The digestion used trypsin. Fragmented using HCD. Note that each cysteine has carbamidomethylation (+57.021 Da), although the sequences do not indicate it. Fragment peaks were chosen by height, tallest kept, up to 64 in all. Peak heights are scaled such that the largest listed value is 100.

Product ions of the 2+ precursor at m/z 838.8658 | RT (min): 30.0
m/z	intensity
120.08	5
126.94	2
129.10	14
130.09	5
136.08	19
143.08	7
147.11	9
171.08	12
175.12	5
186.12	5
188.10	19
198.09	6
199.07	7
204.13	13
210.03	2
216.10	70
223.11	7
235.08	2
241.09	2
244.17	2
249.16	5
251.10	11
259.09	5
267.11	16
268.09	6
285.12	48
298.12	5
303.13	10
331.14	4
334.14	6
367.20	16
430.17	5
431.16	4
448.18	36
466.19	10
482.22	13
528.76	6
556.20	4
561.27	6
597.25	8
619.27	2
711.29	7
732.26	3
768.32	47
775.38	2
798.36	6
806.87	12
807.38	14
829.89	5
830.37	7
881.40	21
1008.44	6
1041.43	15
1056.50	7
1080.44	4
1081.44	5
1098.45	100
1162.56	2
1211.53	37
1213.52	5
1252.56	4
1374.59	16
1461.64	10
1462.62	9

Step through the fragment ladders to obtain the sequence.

The precursor m/z of 838.8658 at charge 2+ translates to a neutral mass of 1675.717 Da.

y ions, from the C-terminus, starting at water plus a proton (19.018):
y1 147.11: +128.09 = K
y2 204.13: +57.02 = G
y3 367.20: +163.07 = Y
y4 482.22: +115.02 = D
y5 597.25: +115.03 = D
y6 711.29: +114.04 = N
y7 768.32: +57.03 = G
y8 881.40: +113.08 = L/I
y9 1041.43: +160.03 = C(+57.02)
y10 1098.45: +57.02 = G
y11 1211.53: +113.08 = L/I
y12 1374.59: +163.06 = Y
End of the y ladder to MH+: 302.13 = unidentified residues

b-ion ladder, read starting at the N-terminus, from a single proton (1.007):
b2 216.10: +215.09 = a mass that would fit N + T, or Q + S
b3 303.13: +87.03 = S
b4 466.19: +163.06 = Y

These steps get as far as <215.09>SYLGCLGNDDYGK, leaving the gaps open. L is written for L/I.

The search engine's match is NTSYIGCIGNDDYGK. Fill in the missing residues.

The gap of 215.09 is NT, calculated 215.091.
Peptide mass: 1675.715 Da (calculated).

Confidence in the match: 99%
Annotation:
y1-H2O 129.10
y1-NH3 130.09
imm Y 136.08
y1 147.11
y2-H2O 186.12
a2 188.10
b2-H2O 198.09
b2-NH3 199.07
y2 204.13
b2 216.10
internal SY-CO 223.11
internal SY 251.10
b3-H2O 285.12
b3 303.13
internal IGC 331.14
y3 367.20
b4-H2O 448.18
b4 466.19
y4 482.22
b5-H2O 561.27
y5 597.25
b6-NH3 619.27
y6 711.29
y7 768.32
y8 881.40
y9 1041.43
y10-H2O 1080.44
y10-NH3 1081.44
y10 1098.45
y11 1211.53
y12 1374.59
y13 1461.64